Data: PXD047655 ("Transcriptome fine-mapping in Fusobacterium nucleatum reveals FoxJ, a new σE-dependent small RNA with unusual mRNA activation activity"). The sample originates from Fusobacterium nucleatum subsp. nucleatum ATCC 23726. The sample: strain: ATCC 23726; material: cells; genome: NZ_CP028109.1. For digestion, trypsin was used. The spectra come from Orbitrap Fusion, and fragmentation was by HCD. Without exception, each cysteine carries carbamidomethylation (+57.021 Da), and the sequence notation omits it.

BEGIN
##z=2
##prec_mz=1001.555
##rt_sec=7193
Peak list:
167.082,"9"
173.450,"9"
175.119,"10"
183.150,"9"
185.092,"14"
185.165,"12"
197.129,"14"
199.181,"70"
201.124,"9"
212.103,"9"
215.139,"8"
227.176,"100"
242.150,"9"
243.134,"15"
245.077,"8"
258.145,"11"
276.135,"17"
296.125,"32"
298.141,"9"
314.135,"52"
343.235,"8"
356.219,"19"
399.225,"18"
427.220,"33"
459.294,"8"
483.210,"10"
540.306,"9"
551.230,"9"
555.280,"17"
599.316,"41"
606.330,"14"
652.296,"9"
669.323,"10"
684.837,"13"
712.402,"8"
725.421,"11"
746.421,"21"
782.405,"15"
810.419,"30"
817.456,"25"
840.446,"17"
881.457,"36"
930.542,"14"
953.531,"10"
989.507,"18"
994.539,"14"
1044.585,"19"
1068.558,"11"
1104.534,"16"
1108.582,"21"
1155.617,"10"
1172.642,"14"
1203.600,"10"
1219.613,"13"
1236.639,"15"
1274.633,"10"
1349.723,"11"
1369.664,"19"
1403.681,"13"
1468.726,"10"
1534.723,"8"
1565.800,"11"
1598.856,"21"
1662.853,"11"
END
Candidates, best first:
1. ILIPSEIQNLAGFM[Oxidation]QAIK 0.99
Chemical formula: C91H152N22O26S | Monoisotopic mass: 2001.0969 Da | Matched intensity: 57% | Bond coverage: 11 of 17 | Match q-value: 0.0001 | Taxon: Fusobacterium nucleatum | Observed mass: 2001.095 Da
Assigned peaks: y(4) = 459.294, y(5) = 606.330, y(7) = 810.419, y(8) = 881.457, y(9) = 994.539, y(10) = 1108.582, y(11) = 1236.639, y(12) = 1349.723, y(14) = 1565.800, y(15) = 1662.853, b(2) = 227.176, y(7)-CH4SO = 746.421, y(8)-CH4SO = 817.456, y(9)-CH4SO = 930.542, y(10)-CH4SO = 1044.585, y(11)-CH4SO = 1172.642, y(11)-NH3 = 1219.613, y(15)-CH4SO = 1598.856, a(2) = 199.181, internal LAG = 242.150, internal AGF = 276.135, internal PSE-H2O = 296.125, internal PSE = 314.135, internal IPSE = 427.220, internal PSEIQ = 555.280, internal PSEIQN = 669.323